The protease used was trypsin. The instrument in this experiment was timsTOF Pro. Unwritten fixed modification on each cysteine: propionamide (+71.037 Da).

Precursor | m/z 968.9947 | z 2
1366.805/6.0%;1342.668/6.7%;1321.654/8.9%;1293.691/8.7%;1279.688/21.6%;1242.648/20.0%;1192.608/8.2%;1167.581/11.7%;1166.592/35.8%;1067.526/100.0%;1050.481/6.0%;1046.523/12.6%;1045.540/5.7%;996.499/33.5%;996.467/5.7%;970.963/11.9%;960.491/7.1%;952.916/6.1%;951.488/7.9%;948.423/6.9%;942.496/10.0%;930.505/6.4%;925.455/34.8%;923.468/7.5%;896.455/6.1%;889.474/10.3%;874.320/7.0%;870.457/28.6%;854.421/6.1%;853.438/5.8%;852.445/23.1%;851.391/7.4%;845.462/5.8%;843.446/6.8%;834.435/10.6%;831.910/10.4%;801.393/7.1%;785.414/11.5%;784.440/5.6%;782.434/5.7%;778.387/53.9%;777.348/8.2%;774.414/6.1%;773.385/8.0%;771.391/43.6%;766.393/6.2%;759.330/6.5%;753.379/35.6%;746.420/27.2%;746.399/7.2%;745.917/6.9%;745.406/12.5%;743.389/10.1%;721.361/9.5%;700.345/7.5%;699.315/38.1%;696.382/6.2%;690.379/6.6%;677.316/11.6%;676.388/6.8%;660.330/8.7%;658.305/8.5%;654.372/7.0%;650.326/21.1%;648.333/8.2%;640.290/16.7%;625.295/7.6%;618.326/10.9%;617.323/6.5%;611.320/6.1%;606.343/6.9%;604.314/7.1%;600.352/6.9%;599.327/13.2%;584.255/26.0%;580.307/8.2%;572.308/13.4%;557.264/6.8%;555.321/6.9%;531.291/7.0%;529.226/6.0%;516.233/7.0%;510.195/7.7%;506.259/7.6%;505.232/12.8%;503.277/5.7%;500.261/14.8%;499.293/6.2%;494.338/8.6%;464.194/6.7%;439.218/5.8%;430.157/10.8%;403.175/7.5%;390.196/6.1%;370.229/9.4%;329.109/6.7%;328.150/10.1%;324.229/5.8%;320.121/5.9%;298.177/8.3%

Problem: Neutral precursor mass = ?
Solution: It is 1935.975 Da, since (m/z − 1.00728) × 2 gives that value.

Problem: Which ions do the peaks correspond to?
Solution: 298.177 (internal-SPL) | 324.229 (internal-PLL) | 430.157 (b5-H2O) | 640.290 (b7-H2O) | 650.326 (y5) | 658.305 (b7) | 721.361 (y6) | 743.389 (a8) | 745.406 (y14^2+) | 753.379 (b8-H2O) | 771.391 (b8) | 778.387 (y7) | 852.445 (b9-H2O) | 853.438 (b9-NH3) | 870.457 (b9) | 923.468 (b10-H2O) | 925.455 (y8) | 960.491 (p-NH3^2+) | 996.499 (y9) | 1067.526 (y10) | 1166.592 (y11) | 1279.688 (y12)

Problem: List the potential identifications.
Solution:
  TN[+0.9840]GSSPLLVAAFGACSLTR, probability 0.95

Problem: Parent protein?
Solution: ATP-dependent (S)-NAD(P)H-hydrate dehydratase (NAXD, Q8IW45), residues 296 to 314.

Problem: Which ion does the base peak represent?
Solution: At m/z 1067.526 the ion is y10, which denotes the last 10 residues (AAFGACSLTR), charge 1+.

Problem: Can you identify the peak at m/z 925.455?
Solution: The identity of the m/z 925.455 peak is y8: the last 8 residues (FGACSLTR), charge 1+.

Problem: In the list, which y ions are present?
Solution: y5, y6, y7, y8, y9, y10, y11, y12 and y14.